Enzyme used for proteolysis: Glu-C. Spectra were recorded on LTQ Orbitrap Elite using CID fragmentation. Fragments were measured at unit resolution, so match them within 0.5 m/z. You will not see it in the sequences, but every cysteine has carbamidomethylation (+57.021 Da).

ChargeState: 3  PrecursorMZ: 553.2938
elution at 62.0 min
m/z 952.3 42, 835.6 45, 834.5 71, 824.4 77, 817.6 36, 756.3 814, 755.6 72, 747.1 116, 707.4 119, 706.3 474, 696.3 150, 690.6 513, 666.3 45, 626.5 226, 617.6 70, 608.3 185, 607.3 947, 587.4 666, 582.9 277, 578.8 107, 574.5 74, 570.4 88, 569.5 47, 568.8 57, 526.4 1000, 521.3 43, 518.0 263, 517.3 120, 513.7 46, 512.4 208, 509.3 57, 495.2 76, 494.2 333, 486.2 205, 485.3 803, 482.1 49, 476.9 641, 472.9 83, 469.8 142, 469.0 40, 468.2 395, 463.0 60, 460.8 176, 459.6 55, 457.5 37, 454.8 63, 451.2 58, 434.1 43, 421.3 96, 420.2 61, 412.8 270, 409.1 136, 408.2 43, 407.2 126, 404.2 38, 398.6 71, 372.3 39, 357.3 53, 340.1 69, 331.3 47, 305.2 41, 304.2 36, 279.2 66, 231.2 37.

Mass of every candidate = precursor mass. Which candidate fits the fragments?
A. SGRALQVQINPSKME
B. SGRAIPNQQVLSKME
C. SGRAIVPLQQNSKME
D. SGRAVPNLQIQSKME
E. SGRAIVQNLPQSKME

Result: B, SGRAIPNQQVLSKME.

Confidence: high, 99%
Annotated peaks:
526.4 b10^2+
607.3 y5
756.3 b14^2+
485.3 b5
587.4 y10^2+
476.9 b9^2+
690.6 b13^2+
706.3 y6
494.2 y4
582.9 b11^2+
412.8 b8^2+
626.5 b12^2+
486.2 b5 13C
608.3 y5 13C
460.8 b13^3+
696.3 b7
407.2 y3
517.3 b10-H2O^2+
707.4 y6 13C
747.1 b14-H2O^2+
578.8 y10-NH3^2+ or y10-H2O^2+
472.9 y8-H2O^2+
824.4 b8
495.2 y4 13C
834.5 y7
279.2 y2
835.6 y7 13C
408.2 y3 13C
372.3 b4